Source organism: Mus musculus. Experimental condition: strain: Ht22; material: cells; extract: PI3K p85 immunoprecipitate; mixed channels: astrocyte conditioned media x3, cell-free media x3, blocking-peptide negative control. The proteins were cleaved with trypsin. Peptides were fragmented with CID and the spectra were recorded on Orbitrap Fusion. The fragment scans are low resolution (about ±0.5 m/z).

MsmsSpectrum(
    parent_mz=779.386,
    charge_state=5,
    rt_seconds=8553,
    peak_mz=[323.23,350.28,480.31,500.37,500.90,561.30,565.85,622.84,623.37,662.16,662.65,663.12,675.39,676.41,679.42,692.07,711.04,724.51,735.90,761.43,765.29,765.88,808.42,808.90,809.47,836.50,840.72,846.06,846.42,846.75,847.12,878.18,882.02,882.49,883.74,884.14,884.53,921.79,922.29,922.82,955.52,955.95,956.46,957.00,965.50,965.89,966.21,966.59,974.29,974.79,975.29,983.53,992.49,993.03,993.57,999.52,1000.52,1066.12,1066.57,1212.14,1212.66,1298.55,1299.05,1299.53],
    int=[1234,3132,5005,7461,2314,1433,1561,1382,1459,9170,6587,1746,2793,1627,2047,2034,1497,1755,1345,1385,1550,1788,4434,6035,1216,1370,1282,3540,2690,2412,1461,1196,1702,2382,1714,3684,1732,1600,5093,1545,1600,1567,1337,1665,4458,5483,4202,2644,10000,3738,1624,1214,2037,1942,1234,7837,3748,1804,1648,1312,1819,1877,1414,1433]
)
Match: [iTRAQ8plex]-ADNNFNK[iTRAQ8plex]EQQN[Deamidated]AFYEILNMPNLNEEQR (prob. 15%); else [iTRAQ8plex]-ADNNFN[Deamidated]K[iTRAQ8plex]EQQNAFYEILNMPNLNEEQR (prob. 15%); else [iTRAQ8plex]-ADN[Deamidated]NFNK[iTRAQ8plex]EQQNAFYEILNMPNLNEEQR (prob. 15%); else [iTRAQ8plex]-ADNN[Deamidated]FNK[iTRAQ8plex]EQQNAFYEILNMPNLNEEQR (prob. 15%); else anything else (prob. 40%)
Identified fragments, taking the likeliest candidate:
500.37: y8²⁺
561.30: y4
565.85: y9²⁺
622.84: y10²⁺
675.39: y5
676.41: y5 M+1
679.42: y11²⁺
735.90: y12²⁺
882.02: y14²⁺
955.52: y15²⁺
957.00: b11²⁺
992.49: b12²⁺
999.52: y8
1000.52: y8 M+1
1066.12: b13²⁺
1212.14: b15²⁺